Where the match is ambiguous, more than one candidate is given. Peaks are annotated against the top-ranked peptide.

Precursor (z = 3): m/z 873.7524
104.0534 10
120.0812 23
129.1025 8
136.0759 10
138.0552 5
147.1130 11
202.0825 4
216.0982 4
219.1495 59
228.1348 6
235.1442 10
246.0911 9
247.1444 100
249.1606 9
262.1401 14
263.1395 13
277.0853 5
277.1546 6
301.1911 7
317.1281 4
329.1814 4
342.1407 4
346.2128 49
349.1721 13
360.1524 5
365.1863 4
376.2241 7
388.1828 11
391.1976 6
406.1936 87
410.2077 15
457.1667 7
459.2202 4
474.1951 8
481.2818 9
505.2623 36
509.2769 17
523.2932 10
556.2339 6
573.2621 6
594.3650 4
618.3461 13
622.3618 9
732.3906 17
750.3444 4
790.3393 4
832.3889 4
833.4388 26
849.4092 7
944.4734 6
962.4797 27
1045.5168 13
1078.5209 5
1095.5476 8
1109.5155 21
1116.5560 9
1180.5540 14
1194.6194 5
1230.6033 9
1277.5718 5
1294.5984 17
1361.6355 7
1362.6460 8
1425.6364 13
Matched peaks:
  104.0534 M immonium
  120.0812 F immonium
  129.1025 y1-18
  136.0759 Y immonium
  147.1130 y1
  202.0825 internal-NS
  216.0982 internal-TN
  219.1495 a2
  228.1348 internal-IN
  235.1442 internal-VY-28
  246.0911 internal-MN
  247.1444 b2
  249.1606 internal-YI-28
  262.1401 y2
  263.1395 internal-VY
  277.0853 internal-M[+15.9949]E
  277.1546 internal-YI
  317.1281 internal-MNA
  329.1814 internal-TNL
  346.2128 b3
  349.1721 y3
  376.2241 internal-VYI
  388.1828 y4-18
  391.1976 internal-YIN
  406.1936 y4
  410.2077 internal-FVY
  481.2818 a4
  505.2623 y5
  509.2769 b4
  523.2932 internal-FVYI
  594.3650 a5
  618.3461 y6
  622.3618 b5
  732.3906 y7
  833.4388 y8
  944.4734 y9-18
  962.4797 y9
  1045.5168 y10-64
  1078.5209 b11-17
  1095.5476 b11
  1109.5155 y10
  1116.5560 y11-64
  1180.5540 y11
  1194.6194 b12
  1230.6033 y12-64
  1277.5718 y12-17
  1294.5984 y12
  1361.6355 y13-64
  1362.6460 y13-64 iso1
  1425.6364 y13
Sequence: VFVYINSGSGAVMNAM[+15.9949]ETNLVGSDK
Confidence: very high, 99%
Could also be: -
Mods: oxidation on M16
Precursor mass error: -0.1 ppm
Matched intensity: 92%
Cleavages seen: 18 of 24
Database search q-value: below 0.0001
Observed mass: 2618.235 Da

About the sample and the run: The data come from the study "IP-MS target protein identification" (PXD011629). Conditions of this sample: material: SDS-PAGE gel band of immunoprecipitate; treatment: immunoprecipitation with monoclonal antibody; extract: antibody pull-down, in-gel digest. The digestion used trypsin. Fragmentation by HCD.